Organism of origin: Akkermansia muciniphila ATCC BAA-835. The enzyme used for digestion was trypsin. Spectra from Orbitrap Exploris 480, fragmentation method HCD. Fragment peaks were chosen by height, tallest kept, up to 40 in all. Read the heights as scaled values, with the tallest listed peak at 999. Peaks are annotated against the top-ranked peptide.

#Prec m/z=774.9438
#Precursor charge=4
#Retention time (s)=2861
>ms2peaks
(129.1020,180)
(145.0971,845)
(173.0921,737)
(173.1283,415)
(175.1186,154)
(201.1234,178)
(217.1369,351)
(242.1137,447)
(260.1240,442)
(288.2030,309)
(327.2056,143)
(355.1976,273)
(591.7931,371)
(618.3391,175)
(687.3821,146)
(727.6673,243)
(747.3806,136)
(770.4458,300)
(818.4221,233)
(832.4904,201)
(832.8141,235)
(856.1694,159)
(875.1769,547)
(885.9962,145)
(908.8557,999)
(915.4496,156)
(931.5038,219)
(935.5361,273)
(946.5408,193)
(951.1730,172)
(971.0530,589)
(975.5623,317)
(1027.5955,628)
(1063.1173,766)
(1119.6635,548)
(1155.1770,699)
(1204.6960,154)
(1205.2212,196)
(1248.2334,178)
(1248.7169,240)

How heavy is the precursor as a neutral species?
Multiplying (m/z − 1.00728) by 4 gives a neutral mass of 3095.746 Da.

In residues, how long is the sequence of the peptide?
Peptide length = 31 residues.

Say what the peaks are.
| m/z | ion |
|---|---|
| 908.8557 | y27³⁺ |
| 145.0971 | a2 |
| 1063.1173 | y20²⁺ |
| 173.0921 | b2 |
| 1155.1770 | y22²⁺ |
| 1027.5955 | y19²⁺ |
| 971.0530 | y18²⁺ |
| 1119.6635 | y21²⁺ |
| 875.1769 | y26³⁺ |
| 242.1137 | b3-H2O |
| 260.1240 | b3 |
| 173.1283 | int SI-CO |
| 975.5623 | y29³⁺ |
| 770.4458 | y22³⁺ |
| 355.1976 | b4-H2O |
| 935.5361 | y17²⁺ |
| 818.4221 | y7 |
| 931.5038 | y8 |
| 832.4904 | y24³⁺ |
| 946.5408 | y28³⁺ |
| 201.1234 | int SI |
| 1248.2334 | y24²⁺ |
| 618.3391 | y5 |
| 856.1694 | b27³⁺ |
| 1204.6960 | y23²⁺ |
| 175.1186 | y1 |
| 885.9962 | y16²⁺ |
| 747.3806 | y6 |

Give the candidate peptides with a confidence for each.
TASITGASVALAIAVNKLVAEGKLAESPMKR (99%)